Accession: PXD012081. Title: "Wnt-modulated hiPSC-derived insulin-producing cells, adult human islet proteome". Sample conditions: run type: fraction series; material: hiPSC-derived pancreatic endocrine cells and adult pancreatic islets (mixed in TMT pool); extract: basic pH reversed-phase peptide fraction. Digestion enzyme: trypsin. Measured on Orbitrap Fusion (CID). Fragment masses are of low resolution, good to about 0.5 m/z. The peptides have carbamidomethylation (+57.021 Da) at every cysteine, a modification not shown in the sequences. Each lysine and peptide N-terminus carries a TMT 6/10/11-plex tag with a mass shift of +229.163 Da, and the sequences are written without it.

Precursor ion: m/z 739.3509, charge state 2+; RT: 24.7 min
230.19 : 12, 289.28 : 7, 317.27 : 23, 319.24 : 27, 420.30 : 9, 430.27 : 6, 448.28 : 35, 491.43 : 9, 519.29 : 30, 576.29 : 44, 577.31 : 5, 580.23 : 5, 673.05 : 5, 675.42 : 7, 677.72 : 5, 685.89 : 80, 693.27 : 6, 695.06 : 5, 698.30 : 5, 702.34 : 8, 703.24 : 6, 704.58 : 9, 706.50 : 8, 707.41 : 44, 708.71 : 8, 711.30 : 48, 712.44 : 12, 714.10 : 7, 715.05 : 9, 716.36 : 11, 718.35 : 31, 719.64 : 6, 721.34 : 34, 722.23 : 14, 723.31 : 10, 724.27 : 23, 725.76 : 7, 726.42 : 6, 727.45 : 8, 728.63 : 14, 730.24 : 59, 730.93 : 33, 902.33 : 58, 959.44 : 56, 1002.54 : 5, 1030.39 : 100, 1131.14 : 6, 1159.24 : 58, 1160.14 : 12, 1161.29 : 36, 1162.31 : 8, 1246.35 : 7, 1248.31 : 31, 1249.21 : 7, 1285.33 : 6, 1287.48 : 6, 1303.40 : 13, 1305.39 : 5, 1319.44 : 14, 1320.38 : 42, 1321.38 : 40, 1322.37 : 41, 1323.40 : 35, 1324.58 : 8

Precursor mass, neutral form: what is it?
Result 1476.687 Da; calc: (m/z − 1.00728) × 2.

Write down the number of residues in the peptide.
Residue count: 11.

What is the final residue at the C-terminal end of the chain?
That is arginine (R).

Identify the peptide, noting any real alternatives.
SMAGYYQESGR, 0.99

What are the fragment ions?
289.28 is a1, 317.27 is b1, 319.24 is y3, 420.30 is a2, 448.28 is y4 or b2, 491.43 is a3, 519.29 is b3, 576.29 is y5 or b4, 730.24 is precursor-H2O 2+, 902.33 is y7, 959.44 is y8, 1002.54 is a7, 1030.39 is y9, 1161.29 is y10, 1162.31 is y10 M+1, 1303.40 is b10

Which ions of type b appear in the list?
b1, b3 and b10.